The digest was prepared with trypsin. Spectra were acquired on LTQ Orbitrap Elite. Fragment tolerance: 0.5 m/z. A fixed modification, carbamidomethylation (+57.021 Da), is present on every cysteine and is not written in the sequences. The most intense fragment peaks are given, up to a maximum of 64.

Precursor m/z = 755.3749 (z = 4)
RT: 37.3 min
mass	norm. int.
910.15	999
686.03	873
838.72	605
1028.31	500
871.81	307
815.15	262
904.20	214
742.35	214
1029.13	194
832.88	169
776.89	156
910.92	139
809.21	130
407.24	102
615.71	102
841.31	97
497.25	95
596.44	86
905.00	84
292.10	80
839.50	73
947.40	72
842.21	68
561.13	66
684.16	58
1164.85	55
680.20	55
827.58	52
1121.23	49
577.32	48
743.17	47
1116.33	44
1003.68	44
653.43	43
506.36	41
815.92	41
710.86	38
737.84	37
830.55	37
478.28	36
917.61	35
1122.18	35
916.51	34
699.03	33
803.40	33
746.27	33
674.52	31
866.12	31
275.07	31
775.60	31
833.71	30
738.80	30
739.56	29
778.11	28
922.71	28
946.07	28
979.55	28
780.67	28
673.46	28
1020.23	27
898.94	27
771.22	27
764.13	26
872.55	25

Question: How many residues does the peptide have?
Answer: Length: 25 residues.

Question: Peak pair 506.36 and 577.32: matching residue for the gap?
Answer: The gap equals 70.96 and corresponds to alanine (A), which has a residue mass of 71.04.

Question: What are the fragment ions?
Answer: {"y4": 497.25, "y5": 596.44, "y12++": 684.16, "y14++": 841.31, "y15++": 922.71, "y16++": 979.55, "y17++": 1028.31, "y17+++": 686.03, "y18++": 1121.23, "y19++": 1164.85, "y19+++": 776.89, "y20+++": 815.15, "y21+++": 838.72, "y22+++": 871.81, "y23+++": 910.15, "b2": 292.10, "b3": 407.24, "b4": 506.36, "b5": 577.32, "b8-NH3": 947.40, "y15+++ or y11++": 615.71}

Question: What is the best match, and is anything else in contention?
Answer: YQDVANSWPNYWQHPSVNHVVPKPR 99%

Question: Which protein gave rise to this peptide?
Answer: Uncharacterized protein (Tb03.27F10.650, Q57WW5), residues 140 to 164.

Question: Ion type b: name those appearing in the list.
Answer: b2, b3, b4 and b5.

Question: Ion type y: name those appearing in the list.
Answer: y4, y5, y12, y14, y15, y16, y17, y18, y19, y20, y21, y22 and y23.

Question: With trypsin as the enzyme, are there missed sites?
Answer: None present.